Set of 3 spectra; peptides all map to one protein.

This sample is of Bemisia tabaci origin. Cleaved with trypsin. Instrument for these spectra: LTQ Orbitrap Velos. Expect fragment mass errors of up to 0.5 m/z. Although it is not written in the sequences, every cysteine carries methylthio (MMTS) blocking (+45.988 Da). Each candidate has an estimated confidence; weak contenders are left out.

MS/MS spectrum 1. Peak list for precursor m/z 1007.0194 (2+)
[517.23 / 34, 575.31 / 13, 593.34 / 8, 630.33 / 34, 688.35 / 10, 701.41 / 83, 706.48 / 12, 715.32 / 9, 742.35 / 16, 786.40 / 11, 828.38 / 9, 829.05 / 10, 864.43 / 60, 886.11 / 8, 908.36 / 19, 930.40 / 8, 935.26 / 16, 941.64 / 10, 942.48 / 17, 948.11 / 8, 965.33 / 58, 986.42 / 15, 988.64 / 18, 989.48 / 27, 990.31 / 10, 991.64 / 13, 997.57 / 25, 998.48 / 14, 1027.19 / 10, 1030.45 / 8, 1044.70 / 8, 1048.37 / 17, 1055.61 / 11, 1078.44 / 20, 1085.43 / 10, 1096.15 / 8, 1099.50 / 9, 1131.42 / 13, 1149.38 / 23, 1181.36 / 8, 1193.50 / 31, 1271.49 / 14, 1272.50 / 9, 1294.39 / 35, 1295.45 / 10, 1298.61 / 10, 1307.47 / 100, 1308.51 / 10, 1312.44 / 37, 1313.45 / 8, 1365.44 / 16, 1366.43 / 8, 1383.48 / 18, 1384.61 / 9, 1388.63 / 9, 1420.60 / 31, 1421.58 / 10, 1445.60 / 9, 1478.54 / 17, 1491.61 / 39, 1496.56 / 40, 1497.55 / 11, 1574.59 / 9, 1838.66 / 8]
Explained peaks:
517.23	y4
630.33	y5
688.35	b7-18
701.41	y6
864.43	y7
935.26	b9
965.33	y8
1030.45	b10-18
1048.37	b10
1078.44	y9
1131.42	b11-18
1149.38	b11
1193.50	y10
1294.39	b12-18
1307.47	y11
1308.51	y11 isotope
1312.44	b12
1313.45	b12 isotope
1365.44	b13-18
1383.48	b13
1384.61	b13 isotope
1420.60	y12
1421.58	y12 isotope
1478.54	b14-18
1491.61	y13
1496.56	b14
1497.55	b14 isotope
1838.66	b17
Top hit: ASSYLAINDLTYAINDLR
Probability correct: 99%

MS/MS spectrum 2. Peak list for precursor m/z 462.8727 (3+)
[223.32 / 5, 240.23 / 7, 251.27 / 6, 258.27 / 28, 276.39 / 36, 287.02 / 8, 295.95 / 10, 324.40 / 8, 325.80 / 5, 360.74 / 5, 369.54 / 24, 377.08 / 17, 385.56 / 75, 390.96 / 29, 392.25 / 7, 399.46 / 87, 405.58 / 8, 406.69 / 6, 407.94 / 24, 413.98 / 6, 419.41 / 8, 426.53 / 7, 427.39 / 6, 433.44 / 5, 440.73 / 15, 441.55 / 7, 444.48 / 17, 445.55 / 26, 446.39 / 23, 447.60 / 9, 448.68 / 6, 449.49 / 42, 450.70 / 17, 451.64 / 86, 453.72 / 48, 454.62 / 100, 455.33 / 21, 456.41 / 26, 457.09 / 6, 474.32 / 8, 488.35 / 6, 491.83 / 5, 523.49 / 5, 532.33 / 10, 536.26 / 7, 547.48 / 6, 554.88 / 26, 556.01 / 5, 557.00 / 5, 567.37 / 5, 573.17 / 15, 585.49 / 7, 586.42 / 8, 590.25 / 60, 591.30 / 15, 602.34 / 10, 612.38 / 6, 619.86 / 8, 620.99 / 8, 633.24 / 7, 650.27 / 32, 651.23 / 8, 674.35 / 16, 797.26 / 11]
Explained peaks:
276.39	y2
295.95	y5(2+)
325.80	b5(2+)
369.54	y6(2+)
399.46	b6(2+)
491.83	b8(2+)
532.33	y9(2+)
536.26	b4
590.25	y5
591.30	y5 isotope
620.99	b10(2+)
650.27	b5
651.23	b5 isotope
797.26	b6
Top hit: WHPDNFQGEEK
Probability correct: 98%

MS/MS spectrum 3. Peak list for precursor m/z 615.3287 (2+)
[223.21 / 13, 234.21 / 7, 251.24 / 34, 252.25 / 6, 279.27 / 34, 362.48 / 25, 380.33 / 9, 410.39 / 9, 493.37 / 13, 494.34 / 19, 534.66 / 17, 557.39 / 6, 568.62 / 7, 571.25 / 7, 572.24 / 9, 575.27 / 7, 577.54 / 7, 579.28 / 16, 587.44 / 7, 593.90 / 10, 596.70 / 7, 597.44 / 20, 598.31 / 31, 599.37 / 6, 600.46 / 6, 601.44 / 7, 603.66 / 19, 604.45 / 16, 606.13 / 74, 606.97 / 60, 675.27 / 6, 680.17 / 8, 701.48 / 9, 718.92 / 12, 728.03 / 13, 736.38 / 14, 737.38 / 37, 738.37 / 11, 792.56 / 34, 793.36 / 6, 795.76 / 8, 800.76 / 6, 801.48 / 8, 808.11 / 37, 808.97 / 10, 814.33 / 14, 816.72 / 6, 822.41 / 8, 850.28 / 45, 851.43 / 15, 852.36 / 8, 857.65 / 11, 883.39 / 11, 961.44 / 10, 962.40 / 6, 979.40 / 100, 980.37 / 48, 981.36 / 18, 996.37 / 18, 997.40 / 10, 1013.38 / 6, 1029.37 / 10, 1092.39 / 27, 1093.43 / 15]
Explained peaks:
223.21	a2
234.21	y2
251.24	b2
380.33	b3
493.37	b4
494.34	y4
606.13	precursor-18(2+)
680.17	y6
736.38	b7
737.38	y7
738.37	y7 isotope
850.28	y8
851.43	y8 isotope
883.39	b8
961.44	y9-18
979.40	y9
980.37	y9 isotope
996.37	b9
997.40	b9 isotope
1092.39	y10
1093.43	y10 isotope
Top hit: HLELGGEFLSK
Probability correct: 99%

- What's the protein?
  J domain-containing protein (BEMITA_LOCUS5341, A0A9P0A854).

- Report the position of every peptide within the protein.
  HLELGGEFLSK (68-78), ASSYLAINDLTYAINDLR (221-238), WHPDNFQGEEK (446-456).

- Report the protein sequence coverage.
  Out of 521 residues, 40; that is 8%.